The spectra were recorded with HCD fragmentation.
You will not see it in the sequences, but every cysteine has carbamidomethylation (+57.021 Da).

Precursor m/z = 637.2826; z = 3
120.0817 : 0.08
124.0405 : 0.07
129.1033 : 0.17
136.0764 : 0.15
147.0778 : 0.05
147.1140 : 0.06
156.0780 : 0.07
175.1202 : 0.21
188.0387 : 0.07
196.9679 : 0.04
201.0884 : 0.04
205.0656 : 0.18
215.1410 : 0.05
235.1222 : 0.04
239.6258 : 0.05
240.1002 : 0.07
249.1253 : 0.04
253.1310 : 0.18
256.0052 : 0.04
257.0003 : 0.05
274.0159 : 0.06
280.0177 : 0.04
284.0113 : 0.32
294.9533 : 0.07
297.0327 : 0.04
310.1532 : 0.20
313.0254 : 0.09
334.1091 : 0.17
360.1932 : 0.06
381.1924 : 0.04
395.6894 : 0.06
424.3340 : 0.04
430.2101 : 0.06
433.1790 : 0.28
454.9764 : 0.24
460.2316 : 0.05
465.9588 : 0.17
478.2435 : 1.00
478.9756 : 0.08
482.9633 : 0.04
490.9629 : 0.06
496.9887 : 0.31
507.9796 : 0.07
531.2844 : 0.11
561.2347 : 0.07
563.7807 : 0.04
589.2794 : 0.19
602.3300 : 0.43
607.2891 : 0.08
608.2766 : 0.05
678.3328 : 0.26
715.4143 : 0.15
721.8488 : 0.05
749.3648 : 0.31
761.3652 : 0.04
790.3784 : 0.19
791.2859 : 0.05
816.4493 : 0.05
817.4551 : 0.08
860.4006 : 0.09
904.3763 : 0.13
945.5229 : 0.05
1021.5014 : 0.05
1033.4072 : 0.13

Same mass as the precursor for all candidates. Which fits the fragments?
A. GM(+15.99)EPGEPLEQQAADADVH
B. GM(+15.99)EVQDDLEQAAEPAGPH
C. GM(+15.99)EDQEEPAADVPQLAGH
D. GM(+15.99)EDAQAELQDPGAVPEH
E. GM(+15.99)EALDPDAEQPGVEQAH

B (GM(+15.99)EVQDDLEQAAEPAGPH).

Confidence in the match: 0.99
Assignments: y1 = 156.0780; y2 = 253.1310; y3 = 310.1532; y4 = 381.1924; y5 = 478.2435; y5++ = 239.6258; y6 = 607.2891; y7 = 678.3328; y8 = 749.3648; b2 = 205.0656; b3 = 334.1091; b4 = 433.1790; b5 = 561.2347; b7 = 791.2859; b8 = 904.3763; y2-H2O = 235.1222; y6-H2O = 589.2794; y9-NH3 = 860.4006; y9-H2O++ = 430.2101; int(AE) = 201.0884